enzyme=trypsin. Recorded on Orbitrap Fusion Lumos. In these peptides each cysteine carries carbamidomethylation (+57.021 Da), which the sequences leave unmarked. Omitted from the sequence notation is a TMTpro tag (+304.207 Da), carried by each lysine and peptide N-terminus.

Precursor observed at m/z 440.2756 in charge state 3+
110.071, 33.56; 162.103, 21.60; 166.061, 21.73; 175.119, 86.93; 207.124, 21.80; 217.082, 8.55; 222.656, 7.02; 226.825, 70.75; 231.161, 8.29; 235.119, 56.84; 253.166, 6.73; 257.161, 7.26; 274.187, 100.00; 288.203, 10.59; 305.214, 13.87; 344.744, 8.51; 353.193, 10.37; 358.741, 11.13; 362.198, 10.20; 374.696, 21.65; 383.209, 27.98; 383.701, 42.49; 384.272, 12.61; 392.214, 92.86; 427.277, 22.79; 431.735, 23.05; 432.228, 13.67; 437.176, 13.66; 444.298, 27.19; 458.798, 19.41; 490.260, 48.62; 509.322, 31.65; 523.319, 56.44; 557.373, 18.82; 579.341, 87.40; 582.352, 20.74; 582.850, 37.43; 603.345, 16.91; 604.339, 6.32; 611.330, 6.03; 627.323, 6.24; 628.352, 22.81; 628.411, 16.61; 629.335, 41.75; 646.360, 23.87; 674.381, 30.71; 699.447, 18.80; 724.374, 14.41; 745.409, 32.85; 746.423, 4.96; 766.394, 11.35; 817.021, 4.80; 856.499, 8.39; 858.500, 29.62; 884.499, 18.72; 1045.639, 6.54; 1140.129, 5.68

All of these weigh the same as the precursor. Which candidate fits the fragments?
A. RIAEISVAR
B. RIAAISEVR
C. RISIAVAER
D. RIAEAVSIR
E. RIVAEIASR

B.

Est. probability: 99%
What each peak is:
274.187  y2
175.119  y1
523.319  b7²⁺
490.260  y4
674.381  y6
858.500  y8
458.798  b6²⁺
557.373  b2-NH3
699.447  b4-NH3
603.345  y5
628.411  b3-NH3
305.214  tag ion
358.741  b4²⁺
231.161  b1²⁺
257.161  y2-NH3
1045.639  b7